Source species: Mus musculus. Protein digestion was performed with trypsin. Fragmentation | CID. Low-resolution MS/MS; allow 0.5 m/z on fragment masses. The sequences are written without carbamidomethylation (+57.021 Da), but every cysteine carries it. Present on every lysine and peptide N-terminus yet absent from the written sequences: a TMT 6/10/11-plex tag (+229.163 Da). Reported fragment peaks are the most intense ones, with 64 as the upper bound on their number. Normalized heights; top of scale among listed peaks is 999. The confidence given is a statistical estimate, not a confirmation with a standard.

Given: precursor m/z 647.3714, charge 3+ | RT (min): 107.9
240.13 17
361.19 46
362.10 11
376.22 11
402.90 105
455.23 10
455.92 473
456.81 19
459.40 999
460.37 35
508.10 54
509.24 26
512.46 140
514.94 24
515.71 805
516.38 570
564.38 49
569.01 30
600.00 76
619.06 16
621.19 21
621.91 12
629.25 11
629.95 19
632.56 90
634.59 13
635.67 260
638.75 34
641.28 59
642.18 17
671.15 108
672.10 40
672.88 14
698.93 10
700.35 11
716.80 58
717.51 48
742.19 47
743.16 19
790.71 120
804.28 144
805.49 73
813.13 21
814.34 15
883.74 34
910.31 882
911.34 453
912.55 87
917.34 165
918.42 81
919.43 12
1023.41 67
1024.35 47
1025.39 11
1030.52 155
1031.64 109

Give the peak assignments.
- 361.19: y2
- 362.10: y2 13C
- 402.90: b6^2
- 455.92: y7^2
- 459.40: b7^2
- 508.10: y3
- 512.46: y8^2
- 515.71: b8^2
- 564.38: b9^2
- 600.00: b10^2
- 635.67: b11^2
- 641.28: b5
- 642.18: b5 13C
- 671.15: y4
- 672.10: y4 13C
- 716.80: b12^2
- 742.19: y5
- 743.16: y5 13C
- 790.71: b13^2
- 804.28: b6
- 813.13: y6
- 910.31: y7
- 911.34: y7 13C
- 917.34: b7
- 918.42: b7 13C
- 1023.41: y8
- 1024.35: y8 13C
- 1030.52: b8
- 1031.64: b8 13C

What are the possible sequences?
AVGLAYILPAAYFWR
Match confidence: 99%
Runners-up: none close

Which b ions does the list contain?
b5, b6, b7, b8, b9, b10, b11, b12 and b13.